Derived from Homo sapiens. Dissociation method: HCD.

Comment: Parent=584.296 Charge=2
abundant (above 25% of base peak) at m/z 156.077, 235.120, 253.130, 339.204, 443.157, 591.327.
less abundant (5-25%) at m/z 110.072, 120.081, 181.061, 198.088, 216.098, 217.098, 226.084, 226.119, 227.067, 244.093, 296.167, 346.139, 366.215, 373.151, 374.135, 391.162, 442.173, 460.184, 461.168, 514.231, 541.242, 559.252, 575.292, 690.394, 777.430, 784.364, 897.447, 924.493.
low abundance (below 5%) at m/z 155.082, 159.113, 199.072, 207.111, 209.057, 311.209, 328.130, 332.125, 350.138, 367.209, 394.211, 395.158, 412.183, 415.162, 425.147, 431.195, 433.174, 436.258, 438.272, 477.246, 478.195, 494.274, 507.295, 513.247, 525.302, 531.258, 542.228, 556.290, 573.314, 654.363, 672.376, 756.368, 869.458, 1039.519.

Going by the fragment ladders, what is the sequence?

The precursor has m/z 584.296 and charge 2+, which gives a neutral mass of 1166.577 Da.

In the y series, reading runs from the C-terminus and begins at water plus a proton (19.018):
y1 156.077: +137.059 = H
y2 253.130: +97.053 = P
y3 366.215: +113.085 = L/I
y4 494.274: +128.059 = Q
y5 591.327: +97.053 = P
y6 690.394: +99.067 = V
y7 777.430: +87.036 = S
y8 924.493: +147.063 = F
y9 1039.519: +115.026 = D
Last y ion to whole peptide (MH+): 128.07 = Q

b series, read from the N-terminus, beginning at a proton (1.007):
b2 244.093: +243.086 = a gap that fits D + Q, or E + N, or G + W (order open)
b3 391.162: +147.069 = F
b4 478.195: +87.033 = S

The peptide assignment is QDFSVPQLPH, for which the calculated mass is 1166.572 Da. Caveat: nothing in these steps tells L from I.

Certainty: 0.99
Marked peaks: imm. H (110.07) | imm. F (120.08) | y(1)+ (156.08) | a(2)+ (216.10) | b(2)-H2O+ (226.08) | internal PQ (226.12) | b(2)-NH3+ (227.07) | y(2)-H2O+ (235.12) | b(2)+ (244.09) | y(2)+ (253.13) | y(5)++ (296.17) | internal DFS-H2O (332.13) | internal PQL (339.20) | internal DFS (350.14) | y(3)+ (366.22) | b(3)-H2O+ (373.15) | b(3)-NH3+ (374.14) | b(3)+ (391.16) | internal PQLP (436.26) | internal VPQL (438.27) | b(4)-H2O+ (460.18) | b(4)-NH3+ (461.17) | y(4)-NH3+ (477.25) | b(4)+ (478.20) | y(4)+ (494.27) | b(5)-H2O+ (559.25) | prec-H2O++ (575.29) | y(5)+ (591.33) | y(6)+ (690.39) | y(7)+ (777.43) | b(7)-H2O+ (784.36) | b(8)-H2O+ (897.45) | y(8)+ (924.49) | y(9)+ (1039.52)